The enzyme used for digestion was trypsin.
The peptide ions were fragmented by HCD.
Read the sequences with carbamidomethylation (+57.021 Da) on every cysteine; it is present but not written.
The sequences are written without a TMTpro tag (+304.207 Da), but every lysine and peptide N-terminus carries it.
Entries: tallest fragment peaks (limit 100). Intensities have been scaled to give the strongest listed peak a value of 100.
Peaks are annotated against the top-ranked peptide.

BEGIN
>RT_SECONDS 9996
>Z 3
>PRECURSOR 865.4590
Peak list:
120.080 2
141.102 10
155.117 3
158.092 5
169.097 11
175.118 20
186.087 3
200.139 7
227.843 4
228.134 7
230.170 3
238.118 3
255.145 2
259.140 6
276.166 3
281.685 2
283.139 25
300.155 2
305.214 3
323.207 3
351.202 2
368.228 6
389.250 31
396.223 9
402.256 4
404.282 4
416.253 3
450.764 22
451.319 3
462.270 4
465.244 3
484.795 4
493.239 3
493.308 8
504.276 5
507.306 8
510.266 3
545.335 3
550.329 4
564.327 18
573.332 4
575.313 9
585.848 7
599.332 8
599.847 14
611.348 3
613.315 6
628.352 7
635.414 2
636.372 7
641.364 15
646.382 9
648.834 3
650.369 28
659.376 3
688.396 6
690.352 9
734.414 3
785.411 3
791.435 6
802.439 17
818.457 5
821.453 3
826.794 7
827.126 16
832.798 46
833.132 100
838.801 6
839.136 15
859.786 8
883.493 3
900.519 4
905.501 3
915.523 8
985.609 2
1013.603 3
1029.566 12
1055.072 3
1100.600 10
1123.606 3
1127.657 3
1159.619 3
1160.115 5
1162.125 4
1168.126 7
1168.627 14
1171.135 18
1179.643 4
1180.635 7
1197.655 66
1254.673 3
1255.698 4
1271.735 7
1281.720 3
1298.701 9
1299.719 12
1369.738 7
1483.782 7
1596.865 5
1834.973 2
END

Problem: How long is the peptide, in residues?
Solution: Length: 21 residues.

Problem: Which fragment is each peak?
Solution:
175.118  y1+ +R
276.166  y2+ +T
389.250  y3+ +L
504.276  y4+ +D
575.313  y5+ +A
688.396  y6+ +L
802.439  y7+ +N
915.523  y8+ +I
1029.566  y9+ +N
1100.600  y10+ +A
1197.655  y11+ +P
599.332  y11++
1298.701  y12+ +T
1369.738  y13+ +A
1483.782  y14+ +N
1596.865  y15+ +I
281.685  b2++ +TR
416.253  b5++ +TPA
613.315  b8++ +S[+79.9663]IN
648.834  b9++ +A
158.092  y1-NH3+
259.140  y2-NH3+
785.411  y7-NH3+
1179.643  y11-H2O+
1180.635  y11-NH3+
545.335  b2-NH3+
646.382  b3-NH3+
323.207  b3-H2O++
900.519  b6-H3PO4+
450.764  b6-H3PO4++
1013.603  b7-H3PO4+
507.306  b7-H3PO4++
564.327  b8-H3PO4++
599.847  b9-H3PO4++
1299.719  b10-H3PO4+
650.369  b10-H3PO4++
690.352  b10-H2O++
734.414  b12-H3PO4++
791.435  b13-H3PO4++
635.414  a3+
832.798  precursor-H3PO4+++
859.786  precursor-NH3+++
141.102  int(PA-CO)
169.097  int(PA)
186.087  int(NA)
200.139  int(IN-CO)
228.134  int(IN)
283.139  int(PAN)
300.155  int(LAD)
396.223  int(PANI)
510.266  int(PANIN)
305.214  cleaved tag
833.132  precursor-H3PO4+++ iso1

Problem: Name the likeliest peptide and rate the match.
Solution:
1. TRTPAS[+79.9663]INATPANINLADLTR (95%)

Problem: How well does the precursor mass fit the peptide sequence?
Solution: The calculated m/z equals 865.4589; accordingly, the error equals +0.1 ppm.